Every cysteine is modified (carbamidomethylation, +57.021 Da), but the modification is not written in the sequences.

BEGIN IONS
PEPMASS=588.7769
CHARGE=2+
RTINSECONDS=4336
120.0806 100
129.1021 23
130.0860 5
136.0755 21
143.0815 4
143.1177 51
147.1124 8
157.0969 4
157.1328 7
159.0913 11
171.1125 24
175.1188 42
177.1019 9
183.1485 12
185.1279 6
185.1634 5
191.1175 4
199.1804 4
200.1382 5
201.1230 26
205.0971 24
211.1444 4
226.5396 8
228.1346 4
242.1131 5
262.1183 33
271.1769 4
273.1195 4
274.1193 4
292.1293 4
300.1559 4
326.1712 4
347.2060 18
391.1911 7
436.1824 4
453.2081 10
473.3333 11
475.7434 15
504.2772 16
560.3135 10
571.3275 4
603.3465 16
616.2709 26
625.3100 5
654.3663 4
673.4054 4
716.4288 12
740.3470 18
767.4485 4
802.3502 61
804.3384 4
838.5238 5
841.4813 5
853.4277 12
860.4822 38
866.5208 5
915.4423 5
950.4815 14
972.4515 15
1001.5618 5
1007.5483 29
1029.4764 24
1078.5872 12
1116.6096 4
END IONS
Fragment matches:
y1 +R 175.1188
y3 +YD 453.2081
y4 +Y 616.2709
y5 +W 802.3502
y6 +I 915.4423
y7 +G 972.4515
y8 +G 1029.4764
b2 +FG 205.0971
b3 +G 262.1183
y2-NH3 273.1195
y3-NH3 436.1824
a2 177.1019
int GGI 228.1346
imm F 120.0806
imm Y 136.0755
imm W 159.0913
Rank 1: FGGIWYYDR
Conf.: 99%
Could also be: nothing close
Calculated monoisotopic mass: 1175.5400 Da; Error: -0.6 ppm; Cleavages seen: 7 of 8; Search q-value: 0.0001; Order taken from the database: Y7-D8
Apparently also in the isolation window: VAFGSLVLSER/2 at m/z 589.33, with b2 171.1125, y3 391.1911, y4 504.2772, y5 603.3465, y6 716.4288, y8 860.4822, y9 1007.5483, y10 1078.5872

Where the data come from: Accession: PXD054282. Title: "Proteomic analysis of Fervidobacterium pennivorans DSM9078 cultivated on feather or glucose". Organism of origin: Fervidobacterium pennivorans DSM 9078. Sample details: strain: DSM 9078; genome: CP003260. The protease used was trypsin. Note that the instrument was Orbitrap Exploris 480.